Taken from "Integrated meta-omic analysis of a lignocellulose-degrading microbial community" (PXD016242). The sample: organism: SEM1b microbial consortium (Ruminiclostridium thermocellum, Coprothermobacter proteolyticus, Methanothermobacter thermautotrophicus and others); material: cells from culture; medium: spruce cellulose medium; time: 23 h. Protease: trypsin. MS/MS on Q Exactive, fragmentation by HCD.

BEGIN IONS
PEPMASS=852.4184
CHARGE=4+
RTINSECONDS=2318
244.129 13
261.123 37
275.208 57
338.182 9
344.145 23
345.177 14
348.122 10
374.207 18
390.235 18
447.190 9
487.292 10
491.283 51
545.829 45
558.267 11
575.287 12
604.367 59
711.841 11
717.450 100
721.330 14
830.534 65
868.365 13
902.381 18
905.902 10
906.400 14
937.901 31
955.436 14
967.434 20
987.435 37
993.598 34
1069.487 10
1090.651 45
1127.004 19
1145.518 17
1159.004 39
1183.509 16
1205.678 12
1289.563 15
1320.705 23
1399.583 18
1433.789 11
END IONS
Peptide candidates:
- GYISHYM(ox)VTDSEKM(ox)EAVIDDPYILITDKK, confident
Modified residues: oxidation on M7 and oxidation on M14; Molecular formula: C151H236N34O51S2; Theoretical neutral mass: 3405.6360 Da; Mass error: +2.5 ppm; Share of listed intensity explained: 88%; Bond coverage: 19 of 28; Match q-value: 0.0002; Protein: Chaperonin GroEL (groL, L7VM58); Position in protein: 196-224; Neutral mass: 3405.644 Da; Order taken from the database: G1-H5, T9-D10, S11-E12, K13-E15
Peak labels: 275.208 y2 +KK, 390.235 y3 +D, 491.283 y4 +T, 604.367 y5 +I, 717.450 y6 +L, 830.534 y7 +I, 993.598 y8 +Y, 1090.651 y9 +P, 545.829 y9 2+, 1205.678 y10 +D, 1320.705 y11 +D, 1433.789 y12 +I, 558.267 b5, 721.330 b6 +Y, 868.365 b7 +M(ox), 967.434 b8 +V, 1183.509 b10 +TD, 1399.583 b12 +SE, 902.381 b15 2+ +KM(ox)E, 937.901 b16 2+ +A, 987.435 b17 2+ +V, 1159.004 b20 2+ +IDD, 244.129 int. DK, 261.123 int. PY, 338.182 int. ISH, 344.145 int. IDD, 345.177 int. SEK, 348.122 int. M(ox)EA, 374.207 int. PYI, 447.190 int. M(ox)EAV, 487.292 int. PYIL